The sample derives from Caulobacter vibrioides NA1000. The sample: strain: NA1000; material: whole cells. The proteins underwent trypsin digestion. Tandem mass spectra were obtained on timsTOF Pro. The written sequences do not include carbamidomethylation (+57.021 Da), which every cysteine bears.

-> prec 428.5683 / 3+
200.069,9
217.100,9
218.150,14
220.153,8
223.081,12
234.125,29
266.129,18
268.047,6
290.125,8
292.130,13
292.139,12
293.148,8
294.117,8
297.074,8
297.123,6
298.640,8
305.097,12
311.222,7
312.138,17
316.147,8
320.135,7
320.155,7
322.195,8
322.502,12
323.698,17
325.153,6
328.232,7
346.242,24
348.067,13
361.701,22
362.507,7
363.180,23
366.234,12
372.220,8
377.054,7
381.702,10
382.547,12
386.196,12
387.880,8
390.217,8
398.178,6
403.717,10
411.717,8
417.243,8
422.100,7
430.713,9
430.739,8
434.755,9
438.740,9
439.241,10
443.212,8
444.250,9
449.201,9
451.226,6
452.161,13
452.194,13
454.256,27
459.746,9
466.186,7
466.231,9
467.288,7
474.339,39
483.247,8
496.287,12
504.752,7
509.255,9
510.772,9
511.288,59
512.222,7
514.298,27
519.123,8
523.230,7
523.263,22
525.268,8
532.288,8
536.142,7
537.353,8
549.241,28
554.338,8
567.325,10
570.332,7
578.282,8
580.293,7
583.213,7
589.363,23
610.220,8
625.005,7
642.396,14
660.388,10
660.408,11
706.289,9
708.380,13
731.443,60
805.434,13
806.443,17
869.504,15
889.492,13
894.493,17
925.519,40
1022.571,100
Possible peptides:
- NFPGHAADKKAK	almost certain
PTMs: none
Theoretical neutral mass: 1282.6782 Da
Precursor mass error: +3.8 ppm
Matched intensity: 36%
Backbone bonds with an ion: 9 of 11
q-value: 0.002
Organism: Caulobacter vibrioides
Precursor neutral mass: 1282.683 Da
Residues the ladder does not order: N1-F2, A11-K12
Identified fragments: 218.150 = y2, 234.125 = a2, 292.139 = int PGH, 322.195 = y6-NH3^2, 328.232 = y3-H2O, 346.242 = y3, 363.180 = int PGHA, 398.178 = b4-H2O, 434.755 = y8^2, 454.256 = y9-H2O^2, 474.339 = y4, 525.268 = b10-NH3^2, 549.241 = int PGHAAD, 589.363 = y5, 642.396 = y6-H2O, 660.408 = y6, 731.443 = y7, 925.519 = y9, 1022.571 = y10